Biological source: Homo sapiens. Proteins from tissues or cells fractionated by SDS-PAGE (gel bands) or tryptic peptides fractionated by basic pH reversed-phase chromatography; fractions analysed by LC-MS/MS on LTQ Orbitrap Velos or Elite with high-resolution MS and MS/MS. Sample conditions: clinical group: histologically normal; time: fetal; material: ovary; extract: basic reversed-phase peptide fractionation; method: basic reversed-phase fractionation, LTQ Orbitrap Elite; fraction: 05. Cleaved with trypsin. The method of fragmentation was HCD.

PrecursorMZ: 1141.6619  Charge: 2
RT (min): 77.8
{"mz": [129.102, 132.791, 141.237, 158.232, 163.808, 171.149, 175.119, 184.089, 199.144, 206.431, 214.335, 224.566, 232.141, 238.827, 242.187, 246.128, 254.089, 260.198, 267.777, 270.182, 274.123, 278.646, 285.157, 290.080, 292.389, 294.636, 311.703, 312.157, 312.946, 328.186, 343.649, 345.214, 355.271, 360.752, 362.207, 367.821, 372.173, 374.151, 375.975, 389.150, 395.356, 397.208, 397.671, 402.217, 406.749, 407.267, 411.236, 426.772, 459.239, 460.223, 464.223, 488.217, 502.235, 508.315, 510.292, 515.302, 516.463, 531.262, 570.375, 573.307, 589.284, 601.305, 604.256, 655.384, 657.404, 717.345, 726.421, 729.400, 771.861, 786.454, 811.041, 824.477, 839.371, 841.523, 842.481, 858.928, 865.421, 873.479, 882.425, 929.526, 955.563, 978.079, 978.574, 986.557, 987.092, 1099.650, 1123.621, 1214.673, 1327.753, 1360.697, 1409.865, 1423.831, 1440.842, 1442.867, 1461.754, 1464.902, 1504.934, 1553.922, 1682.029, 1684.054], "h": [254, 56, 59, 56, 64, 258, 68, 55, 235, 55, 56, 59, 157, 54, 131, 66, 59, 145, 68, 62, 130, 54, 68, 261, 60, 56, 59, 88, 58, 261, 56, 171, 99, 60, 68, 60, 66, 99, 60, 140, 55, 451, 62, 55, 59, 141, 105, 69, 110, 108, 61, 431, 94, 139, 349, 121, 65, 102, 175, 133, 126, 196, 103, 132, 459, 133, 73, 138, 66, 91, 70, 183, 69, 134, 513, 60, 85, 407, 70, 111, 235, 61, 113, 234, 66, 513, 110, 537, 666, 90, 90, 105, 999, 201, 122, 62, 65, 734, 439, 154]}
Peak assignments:
171.15 a2
175.12 y1
199.14 b2
232.14 y2
242.19 internal IK
246.13 internal C[Carbamidomethyl]I-CO
274.12 internal C[Carbamidomethyl]I
290.08 internal EC[Carbamidomethyl]
328.19 b3
355.27 internal IKI
389.15 internal VEC[Carbamidomethyl]
402.22 internal C[Carbamidomethyl]IK
460.22 a4
488.22 b4
502.24 internal VEC[Carbamidomethyl]I
515.30 internal C[Carbamidomethyl]IKI
531.26 internal EC[Carbamidomethyl]IK
570.38 y5
573.31 a5
601.31 b5
655.38 y12-H2O++
657.40 y6
729.40 b6
786.45 y7
824.48 b7-H2O
841.52 y15++
842.48 b7
873.48 y8
955.56 b8
978.08 y17++
978.57 y17++ isotope
986.56 y9
1099.65 y10
1214.67 y11
1327.75 y12
1409.87 b12
1423.83 y13-NH3
1440.84 y13
1553.92 y14
1682.03 y15
Proposed peptides:
- VVEC[Carbamidomethyl]IKIILDLISESPIKGR (prob. 99%)
Explained intensity: 64%
Cleavages seen: 16 of 19
Taxon: Homo sapiens
Precursor neutral mass: 2281.309 Da